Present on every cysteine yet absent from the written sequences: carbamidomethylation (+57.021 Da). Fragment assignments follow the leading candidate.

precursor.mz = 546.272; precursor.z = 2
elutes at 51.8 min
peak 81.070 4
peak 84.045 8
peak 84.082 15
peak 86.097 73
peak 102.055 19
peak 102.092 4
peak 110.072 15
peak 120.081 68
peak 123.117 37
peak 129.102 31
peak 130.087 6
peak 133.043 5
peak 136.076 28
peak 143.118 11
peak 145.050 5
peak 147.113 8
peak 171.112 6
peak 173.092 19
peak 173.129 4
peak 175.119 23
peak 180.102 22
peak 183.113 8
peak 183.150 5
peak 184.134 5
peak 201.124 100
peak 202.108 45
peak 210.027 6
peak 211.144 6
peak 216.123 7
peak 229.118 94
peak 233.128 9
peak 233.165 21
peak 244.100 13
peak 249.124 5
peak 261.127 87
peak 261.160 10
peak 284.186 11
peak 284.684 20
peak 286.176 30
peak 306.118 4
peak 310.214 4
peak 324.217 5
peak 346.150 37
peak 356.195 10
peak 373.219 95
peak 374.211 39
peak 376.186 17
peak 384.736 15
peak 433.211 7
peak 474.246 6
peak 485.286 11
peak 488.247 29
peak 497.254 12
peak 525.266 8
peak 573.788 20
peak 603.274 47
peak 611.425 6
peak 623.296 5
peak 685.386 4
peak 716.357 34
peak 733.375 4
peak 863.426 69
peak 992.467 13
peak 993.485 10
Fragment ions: 175.12 (y1) | 373.22 (y3) | 488.25 (y4) | 603.27 (y5) | 716.36 (y6) | 863.43 (y7) | 992.47 (y8) | 229.12 (b2) | 376.19 (b3) | 356.20 (y3-NH3) | 201.12 (a2) | 233.17 (int FL-CO) | 261.16 (int FL) | 84.05 (immonium E-H2O) | 86.10 (immonium L/I) | 102.06 (immonium E) | 120.08 (immonium F)
Peptide call: VEFLDDPTR
Estimated confidence: very high, 99%
Alternative assignments: none
PTMs: none | Monoisotopic mass: 1090.5295 Da | Explained intensity: 52% | Bonds covered: 7 of 8

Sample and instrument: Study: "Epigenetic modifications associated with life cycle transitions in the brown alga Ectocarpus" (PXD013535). Taxon: Ectocarpus siliculosus. Conditions of this sample: strain: Ec32; material: histones from isolated nuclei; extract: acid-extracted histones, SDS-PAGE gel band, protease digest. The digestion used trypsin. These are HCD spectra acquired on Q Exactive HF-X.